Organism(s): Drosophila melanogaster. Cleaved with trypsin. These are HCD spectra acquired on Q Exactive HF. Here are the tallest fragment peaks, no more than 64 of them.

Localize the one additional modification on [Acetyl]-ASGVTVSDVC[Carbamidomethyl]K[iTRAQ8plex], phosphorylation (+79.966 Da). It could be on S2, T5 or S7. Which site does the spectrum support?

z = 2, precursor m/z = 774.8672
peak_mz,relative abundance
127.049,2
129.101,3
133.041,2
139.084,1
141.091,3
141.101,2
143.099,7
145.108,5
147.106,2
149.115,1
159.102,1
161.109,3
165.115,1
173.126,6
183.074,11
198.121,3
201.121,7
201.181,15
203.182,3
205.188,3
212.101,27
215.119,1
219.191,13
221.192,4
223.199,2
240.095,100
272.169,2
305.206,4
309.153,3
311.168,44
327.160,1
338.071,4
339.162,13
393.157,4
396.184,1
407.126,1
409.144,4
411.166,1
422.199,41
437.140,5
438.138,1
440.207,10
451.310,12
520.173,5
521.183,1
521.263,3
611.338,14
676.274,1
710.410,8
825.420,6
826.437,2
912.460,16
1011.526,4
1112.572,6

Evidence: b3 at 338.071, b4 at 437.140 and y7 at 1112.572. Fits S2. Does not fit T5. b4 at 437.140, y5 at 912.460 and y7 at 1112.572 can be explained by S2 but not by S7. site: S2 | peptide: [Acetyl]-AS[Phospho]GVTVSDVC[Carbamidomethyl]K[iTRAQ8plex].

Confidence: 0.99
Marked peaks: 133.041 (imm. C(cam)), 173.126 (int. VT-CO), 183.074 (b2-H3PO4), 201.121 (int. VT), 240.095 (b3-H3PO4), 305.206 (tag ion), 338.071 (b3), 339.162 (b4-H3PO4), 409.144 (a4), 437.140 (b4), 440.207 (b5-H3PO4), 451.310 (y1), 520.173 (b5-H2O), 611.338 (y2), 710.410 (y3), 912.460 (y5), 1011.526 (y6), 1112.572 (y7)